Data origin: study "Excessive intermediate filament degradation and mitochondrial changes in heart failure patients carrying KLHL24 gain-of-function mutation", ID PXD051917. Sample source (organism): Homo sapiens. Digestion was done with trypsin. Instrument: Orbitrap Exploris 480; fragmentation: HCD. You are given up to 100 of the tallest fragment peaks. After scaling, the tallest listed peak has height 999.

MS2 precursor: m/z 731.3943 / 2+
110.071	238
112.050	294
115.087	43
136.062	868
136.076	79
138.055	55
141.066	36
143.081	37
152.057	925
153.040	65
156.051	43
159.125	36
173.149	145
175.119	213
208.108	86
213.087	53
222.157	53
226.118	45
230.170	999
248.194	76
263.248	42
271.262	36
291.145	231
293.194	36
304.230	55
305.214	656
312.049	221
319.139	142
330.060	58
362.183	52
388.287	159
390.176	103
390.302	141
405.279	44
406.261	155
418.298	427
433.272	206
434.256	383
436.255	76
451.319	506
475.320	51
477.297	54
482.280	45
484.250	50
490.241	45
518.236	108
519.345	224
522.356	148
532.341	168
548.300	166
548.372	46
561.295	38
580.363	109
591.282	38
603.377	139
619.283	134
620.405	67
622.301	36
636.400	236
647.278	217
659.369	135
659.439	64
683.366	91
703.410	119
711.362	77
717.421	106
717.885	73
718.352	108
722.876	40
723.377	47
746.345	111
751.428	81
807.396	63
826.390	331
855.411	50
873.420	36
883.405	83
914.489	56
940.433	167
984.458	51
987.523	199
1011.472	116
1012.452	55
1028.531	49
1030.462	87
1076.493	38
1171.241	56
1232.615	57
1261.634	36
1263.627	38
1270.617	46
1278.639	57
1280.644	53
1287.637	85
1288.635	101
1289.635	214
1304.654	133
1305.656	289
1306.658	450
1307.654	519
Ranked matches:
1. (tmtpro)-ENYDNAK(tmtpro)	0.99
Mods: a TMTpro tag on the N-terminus and a TMTpro tag on K7; Calculated monoisotopic mass: 1460.7757 Da; Precursor mass error: -1.1 ppm; Measured neutral mass: 1460.774 Da
What each peak is: 305.214 intact tag, 451.319 y1, 434.256 b1, 826.390 b4, 636.400 y3, 940.433 b5, 548.300 b2, 406.261 a1, 522.356 y2, 1011.472 b6, 683.366 a3, 751.428 y4, 136.076 Y immonium, 711.362 b3, 914.489 y5, 1028.531 y6, 723.377 precursor-NH3++ isotope, 722.876 precursor-NH3++